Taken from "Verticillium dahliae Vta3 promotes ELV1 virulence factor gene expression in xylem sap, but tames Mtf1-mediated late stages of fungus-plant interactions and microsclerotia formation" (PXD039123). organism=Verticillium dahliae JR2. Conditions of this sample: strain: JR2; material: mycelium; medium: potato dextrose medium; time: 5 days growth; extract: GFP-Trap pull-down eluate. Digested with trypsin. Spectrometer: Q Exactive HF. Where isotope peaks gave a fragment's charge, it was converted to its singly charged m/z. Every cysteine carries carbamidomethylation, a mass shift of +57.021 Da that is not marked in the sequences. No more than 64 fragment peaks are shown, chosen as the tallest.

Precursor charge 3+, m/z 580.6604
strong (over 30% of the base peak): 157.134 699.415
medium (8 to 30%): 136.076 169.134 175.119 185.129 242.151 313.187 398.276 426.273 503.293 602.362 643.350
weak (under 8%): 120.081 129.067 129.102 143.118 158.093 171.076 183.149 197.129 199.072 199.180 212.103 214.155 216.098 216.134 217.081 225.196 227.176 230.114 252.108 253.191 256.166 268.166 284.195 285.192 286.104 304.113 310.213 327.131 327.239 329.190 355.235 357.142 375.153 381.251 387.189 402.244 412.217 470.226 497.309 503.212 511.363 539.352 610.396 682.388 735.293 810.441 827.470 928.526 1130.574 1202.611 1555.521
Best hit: ALAGIIASDTQPVTNLR (high, 99%)
Formula: C75H130N22O25; Share of listed intensity explained: 81%; Source protein: Maleylacetoacetate isomerase (BJF96_g5659, A0A2J8C1H7); Protein's organism: Verticillium dahliae; Precursor neutral mass: 1738.959 Da; Residues the ladder does not order: A1-L2, S8-D9, N15-L16
Identified fragments: {"internal-AG": 129.067, "a2": 157.134, "y1-NH3": 158.093, "internal-PV-CO": 169.134, "y1": 175.119, "b2": 185.129, "internal-PV": 197.129, "internal-DT-H2O": 199.072, "internal-II-CO": 199.180, "internal-TQ-H2O": 212.103, "internal-TN": 216.098, "internal-DT": 217.081, "internal-II": 227.176, "internal-TQ": 230.114, "internal-LAG": 242.151, "b3": 256.166, "internal-GII": 284.195, "a4": 285.192, "internal-SDT-H2O": 286.104, "internal-SDT": 304.113, "b4": 313.187, "internal-LAGI": 355.235, "internal-ASDT": 375.153, "internal-IASD": 387.189, "a5": 398.276, "y3": 402.244, "internal-PVTN": 412.217, "b5": 426.273, "y4": 503.293, "a6": 511.363, "b6": 539.352, "y5": 602.362, "b7": 610.396, "y6-NH3": 682.388, "y6": 699.415, "y7-NH3": 810.441, "y7": 827.470, "y8": 928.526, "y10": 1130.574}